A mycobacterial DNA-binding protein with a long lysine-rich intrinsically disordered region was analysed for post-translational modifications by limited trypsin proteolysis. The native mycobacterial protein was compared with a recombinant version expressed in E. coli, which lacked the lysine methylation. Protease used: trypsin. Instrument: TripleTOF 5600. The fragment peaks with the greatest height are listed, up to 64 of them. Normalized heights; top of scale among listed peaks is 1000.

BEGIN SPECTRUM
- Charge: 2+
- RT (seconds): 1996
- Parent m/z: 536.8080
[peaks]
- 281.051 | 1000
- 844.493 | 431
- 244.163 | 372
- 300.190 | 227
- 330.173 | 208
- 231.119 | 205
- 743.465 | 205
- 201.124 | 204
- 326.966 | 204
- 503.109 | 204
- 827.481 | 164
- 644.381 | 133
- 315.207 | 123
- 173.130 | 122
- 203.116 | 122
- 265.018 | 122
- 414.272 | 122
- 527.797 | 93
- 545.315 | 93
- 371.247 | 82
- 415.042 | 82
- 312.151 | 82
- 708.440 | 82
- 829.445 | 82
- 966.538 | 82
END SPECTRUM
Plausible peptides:
#1 DITVVMVAPK (firm, 99%)
Molecular formula: C48H85N11O14S; Share of listed intensity explained: 44%; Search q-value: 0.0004; From protein: Ketol-acid reductoisomerase (NADP(+)) (ilvC, P58256); Residues whose order the peaks leave open: D1-I2, T3-V4, P9-K10
Annotated peaks: 244.163: y_2, 315.207: y_3, 414.272: y_4, 545.315: y_5, 644.381: y_6, 844.493: y_8, 829.445: b_8, 827.481: y_8-NH3, 312.151: b_3-H2O, 201.124: a_2, 527.797: precursor-H2O++, 300.190: TVV internal